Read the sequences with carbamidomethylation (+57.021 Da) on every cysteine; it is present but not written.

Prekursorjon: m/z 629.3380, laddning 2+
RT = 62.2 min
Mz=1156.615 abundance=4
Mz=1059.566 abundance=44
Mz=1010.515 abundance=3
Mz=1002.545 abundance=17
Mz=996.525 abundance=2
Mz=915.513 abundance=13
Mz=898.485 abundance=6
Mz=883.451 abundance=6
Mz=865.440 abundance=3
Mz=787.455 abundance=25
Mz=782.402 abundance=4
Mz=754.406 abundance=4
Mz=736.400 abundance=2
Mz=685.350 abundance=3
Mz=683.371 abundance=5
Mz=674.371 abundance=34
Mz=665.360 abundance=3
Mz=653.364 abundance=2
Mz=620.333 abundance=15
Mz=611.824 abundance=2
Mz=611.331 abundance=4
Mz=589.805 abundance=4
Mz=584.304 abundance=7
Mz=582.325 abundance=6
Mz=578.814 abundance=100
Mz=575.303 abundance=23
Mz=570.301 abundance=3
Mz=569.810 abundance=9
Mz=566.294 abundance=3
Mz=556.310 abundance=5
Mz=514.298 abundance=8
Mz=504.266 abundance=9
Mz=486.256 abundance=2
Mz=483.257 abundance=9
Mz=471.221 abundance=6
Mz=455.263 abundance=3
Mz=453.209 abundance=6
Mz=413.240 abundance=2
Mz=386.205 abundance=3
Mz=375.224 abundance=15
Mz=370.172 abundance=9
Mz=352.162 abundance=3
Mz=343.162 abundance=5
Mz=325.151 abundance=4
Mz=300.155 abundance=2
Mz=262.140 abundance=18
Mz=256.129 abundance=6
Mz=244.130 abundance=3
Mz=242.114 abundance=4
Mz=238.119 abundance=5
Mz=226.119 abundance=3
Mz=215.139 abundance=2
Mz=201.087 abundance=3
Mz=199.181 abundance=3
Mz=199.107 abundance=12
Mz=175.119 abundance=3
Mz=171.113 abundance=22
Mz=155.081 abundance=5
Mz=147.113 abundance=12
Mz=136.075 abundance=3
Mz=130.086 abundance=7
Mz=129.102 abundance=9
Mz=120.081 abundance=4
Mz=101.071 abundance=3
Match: TPGSQIVAELDK (99%)
Modified residues: none
Elemental formula: C54H92N14O20
Theoretical neutral mass: 1256.6612 Da
Error: +0.2 ppm
Bonds covered: 11 of 11
Order not fixed by the main ion series: none
Annotated peaks: imm. Q = 101.07, y(1)-H2O+ = 129.10, y(1)-NH3+ = 130.09, y(1)+ = 147.11, internal PG = 155.08, a(2)+ = 171.11, b(2)+ = 199.11, internal AE = 201.09, b(3)-H2O+ = 238.12, internal PGS = 242.11, y(2)-H2O+ = 244.13, b(3)+ = 256.13, y(2)+ = 262.14, internal VAE = 300.16, b(4)-H2O+ = 325.15, b(4)+ = 343.16, internal PGSQ = 370.17, y(3)+ = 375.22, internal GSQI = 386.21, internal IVAE = 413.24, b(5)-H2O+ = 453.21, b(5)+ = 471.22, internal PGSQI = 483.26, y(4)-H2O+ = 486.26, y(4)+ = 504.27, a(6)+ = 556.31, b(6)-H2O+ = 566.29, y(11)-H2O++ = 569.81, y(11)-NH3++ = 570.30, y(5)+ = 575.30, y(11)++ = 578.81, internal PGSQIV = 582.33, b(6)+ = 584.30, prec-H2O++ = 620.33, b(7)-H2O+ = 665.36, y(6)+ = 674.37, b(7)+ = 683.37, b(8)-H2O+ = 736.40, b(8)+ = 754.41, y(7)+ = 787.46, b(9)-H2O+ = 865.44, b(9)+ = 883.45, y(8)-NH3+ = 898.49, y(8)+ = 915.51, y(9)+ = 1002.55, y(10)+ = 1059.57, y(11)+ = 1156.62

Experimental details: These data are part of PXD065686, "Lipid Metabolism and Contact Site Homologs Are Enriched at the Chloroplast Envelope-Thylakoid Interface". Sample origin: Lathyrus oleraceus. Sample details: material: chloroplast membrane fraction; extract: sucrose gradient membrane fraction, in-gel tryptic digest. Cleavage enzyme: trypsin. The mass spectrometer was Orbitrap Eclipse.